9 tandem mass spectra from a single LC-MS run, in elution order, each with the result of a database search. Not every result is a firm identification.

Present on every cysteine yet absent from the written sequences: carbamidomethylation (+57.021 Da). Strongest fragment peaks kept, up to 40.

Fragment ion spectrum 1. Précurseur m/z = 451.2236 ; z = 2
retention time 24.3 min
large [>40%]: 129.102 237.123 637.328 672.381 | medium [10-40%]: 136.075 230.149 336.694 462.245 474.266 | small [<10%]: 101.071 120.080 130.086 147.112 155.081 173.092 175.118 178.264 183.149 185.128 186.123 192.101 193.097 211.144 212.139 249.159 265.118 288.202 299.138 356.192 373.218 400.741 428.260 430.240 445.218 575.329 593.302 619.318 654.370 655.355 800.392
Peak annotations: 237.123 = a2+ | 637.328 = y5+ | 136.075 = Y immonium | 474.266 = y4+ | 373.218 = y3+ | 265.118 = b2+ | 175.118 = y1+ | 619.318 = y5-H2O+ | 356.192 = y3-NH3+ | 800.392 = y6+
Sequences that fit:
1. TYYTPTR: confident, 99%
Formula: C41H60N10O13
Calculated monoisotopic mass: 900.4341 Da
Explained intensity: 42%
Observed mass: 900.433 Da

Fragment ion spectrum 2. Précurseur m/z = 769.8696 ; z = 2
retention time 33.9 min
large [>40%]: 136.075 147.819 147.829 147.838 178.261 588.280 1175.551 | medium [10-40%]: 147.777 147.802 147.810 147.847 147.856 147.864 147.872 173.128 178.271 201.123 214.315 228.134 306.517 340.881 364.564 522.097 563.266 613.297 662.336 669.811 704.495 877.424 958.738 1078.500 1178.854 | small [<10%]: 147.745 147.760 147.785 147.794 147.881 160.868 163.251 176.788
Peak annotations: 1175.551 = y11+ | 588.280 = y11++ | 136.075 = Y immonium | 1078.500 = y10+ | 669.811 = y12++ | 201.123 = b2+ | 173.128 = a2+ | 563.266 = y5+ | 877.424 = y8+ | 613.297 = internal-PSNSQV | 662.336 = y6+
Sequences that fit:
1. SLYPSNSQVSEEAK: fairly confident, 90%
Formula: C65H103N17O26
Calculated monoisotopic mass: 1537.7260 Da
Explained intensity: 40%
Observed mass: 1537.725 Da

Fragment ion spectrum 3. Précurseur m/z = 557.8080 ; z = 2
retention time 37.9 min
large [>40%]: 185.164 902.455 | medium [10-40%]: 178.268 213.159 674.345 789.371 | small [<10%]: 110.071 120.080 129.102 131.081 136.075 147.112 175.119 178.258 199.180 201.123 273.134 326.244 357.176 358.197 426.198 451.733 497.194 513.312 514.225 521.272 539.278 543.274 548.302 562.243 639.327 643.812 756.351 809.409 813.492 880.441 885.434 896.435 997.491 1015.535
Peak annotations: 902.455 = y8+ | 185.164 = a2+ | 789.371 = y7+ | 213.159 = b2+ | 674.345 = y6+ | 147.112 = y1+ | 1015.535 = y9+ | 885.434 = y8-NH3+ | 129.102 = y1-H2O+ | 326.244 = b3+ | 451.733 = y8++ | 357.176 = internal-NLE
Sequences that fit:
1. VILDGNNLEK: confident, 99%
Formula: C48H83N13O17
Calculated monoisotopic mass: 1113.6030 Da
Explained intensity: 70%
Observed mass: 1113.601 Da

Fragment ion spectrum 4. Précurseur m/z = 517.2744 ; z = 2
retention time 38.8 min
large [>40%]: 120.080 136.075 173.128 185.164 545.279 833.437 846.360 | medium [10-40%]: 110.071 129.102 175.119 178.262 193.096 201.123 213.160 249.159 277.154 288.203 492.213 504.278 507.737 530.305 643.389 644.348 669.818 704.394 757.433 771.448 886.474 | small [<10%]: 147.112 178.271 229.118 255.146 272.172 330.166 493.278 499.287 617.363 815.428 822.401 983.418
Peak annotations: 120.080 = F immonium | 175.119 = y1+ | 530.305 = y4+ | 771.448 = y6+ | 643.389 = y5+ | 886.474 = y7+
Sequences that fit:
1. FDQLNIQR: fairly confident, 90%
Formula: C45H72N14O14
Calculated monoisotopic mass: 1032.5352 Da
Explained intensity: 13%
Observed mass: 1032.534 Da

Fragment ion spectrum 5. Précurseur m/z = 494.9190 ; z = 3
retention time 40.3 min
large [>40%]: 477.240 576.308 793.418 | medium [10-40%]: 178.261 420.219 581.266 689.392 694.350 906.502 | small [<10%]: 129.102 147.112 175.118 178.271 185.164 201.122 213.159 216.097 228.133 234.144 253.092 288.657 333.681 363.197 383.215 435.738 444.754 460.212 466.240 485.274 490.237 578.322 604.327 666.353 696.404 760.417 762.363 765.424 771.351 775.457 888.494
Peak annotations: 175.118 = y1+ | 771.351 = y6+
Sequences that fit:
1. AQIVNVSWSADHR: tentative, 55%
2. none of these: tentative, 45%
Observed mass: 1481.735 Da
Looks chimeric with: SQIHDIVLVGGSTR (3+), giving 216.097 = b2+ | 363.197 = y3+ | 420.219 = y4+ | 466.240 = b4+ | 477.240 = y5+ | 576.308 = y6+ | 581.266 = b5+ | 689.392 = y7+ | 694.350 = b6+ | 793.418 = b7+ | 906.502 = b8+

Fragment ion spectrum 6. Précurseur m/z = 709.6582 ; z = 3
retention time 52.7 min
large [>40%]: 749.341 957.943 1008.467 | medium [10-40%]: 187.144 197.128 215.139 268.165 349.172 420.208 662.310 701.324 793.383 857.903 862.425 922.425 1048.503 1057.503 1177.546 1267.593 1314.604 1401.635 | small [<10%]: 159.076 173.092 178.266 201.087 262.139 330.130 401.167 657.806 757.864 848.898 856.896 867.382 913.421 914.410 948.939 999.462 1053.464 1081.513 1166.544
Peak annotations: 1057.503 = y9+ | 856.896 = y16++ | 914.410 = y17++ | 159.076 = a2+
Sequences that fit:
1. DALDGPATEAEPEHSFDGLR: tentative, 60%
2. none of these: tentative, 40%
Observed mass: 2125.953 Da
Looks chimeric with: ITAEEAISHEWISGNAASDK (3+), giving 215.139 = b2+ | 262.139 = y2+ | 349.172 = y3+ | 420.208 = y4+ | 662.310 = y7+ | 749.341 = y8+ | 862.425 = y9+ | 1048.503 = y10+ | 1081.513 = b10+ | 1177.546 = y11+ | 1267.593 = b11+ | 1314.604 = y12+ | 1401.635 = y13+

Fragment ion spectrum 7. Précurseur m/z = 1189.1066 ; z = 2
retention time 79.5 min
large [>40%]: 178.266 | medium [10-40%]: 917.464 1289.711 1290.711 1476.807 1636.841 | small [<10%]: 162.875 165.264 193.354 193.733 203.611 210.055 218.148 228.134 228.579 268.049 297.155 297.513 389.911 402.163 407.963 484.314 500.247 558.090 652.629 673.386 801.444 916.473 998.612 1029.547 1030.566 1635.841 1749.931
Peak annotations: 1290.711 = y11+ isotope | 1289.711 = y11+ | 1636.841 = y14+ isotope | 916.473 = y8+ | 1029.547 = y9+ | 1635.841 = y14+ | 228.134 = b2+ | 801.444 = y7+ | 402.163 = internal-SNAE | 673.386 = y6+ | 500.247 = b5+ | 218.148 = y2+ | 297.155 = b3-H2O+
Sequences that fit:
1. NLSNAEICSVFLLDQNELVAK: fairly confident, 90%
Formula: C103H169N27O35S
Calculated monoisotopic mass: 2376.1995 Da
Explained intensity: 36%
Observed mass: 2376.199 Da

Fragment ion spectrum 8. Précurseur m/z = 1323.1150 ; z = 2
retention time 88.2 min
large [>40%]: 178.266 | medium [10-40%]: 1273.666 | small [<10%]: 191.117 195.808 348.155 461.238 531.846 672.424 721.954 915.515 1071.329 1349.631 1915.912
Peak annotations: 461.238 = b4+ | 348.155 = b3+ | 915.515 = y8+ | 672.424 = y6+ | 191.117 = a2+
Sequences that fit:
1. AFELYDQDGNGYIDENELDALLK: tentative, 60%
2. none of these: tentative, 40%
Observed mass: 2644.215 Da

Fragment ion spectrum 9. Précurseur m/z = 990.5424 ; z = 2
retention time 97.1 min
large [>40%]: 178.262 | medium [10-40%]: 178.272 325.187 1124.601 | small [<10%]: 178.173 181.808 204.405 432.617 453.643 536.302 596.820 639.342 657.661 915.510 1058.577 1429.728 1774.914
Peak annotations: 325.187 = b3+ | 1124.601 = y9+ | 1429.728 = y12+ | 639.342 = y5+
Sequences that fit:
1. IPNILSAFPFLQEYTVK: fairly confident, 90%
Formula: C96H146N20O25
Calculated monoisotopic mass: 1979.0768 Da
Explained intensity: 19%
Observed mass: 1979.070 Da

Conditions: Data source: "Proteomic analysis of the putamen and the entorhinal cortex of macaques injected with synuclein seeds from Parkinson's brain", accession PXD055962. Baboons were injected in the striatum with small or large alpha-synuclein proteopathic seeds purified from Parkinson's disease brains to study prion-like spreading in primates. Proteomics of the putamen (local) and entorhinal cortex (distant) was performed to assess temporal and spatial responses to seed injection. Conditions of this sample: organism: Papio (baboon). Proteolytic enzyme: trypsin. These are HCD spectra acquired on Orbitrap Fusion Lumos.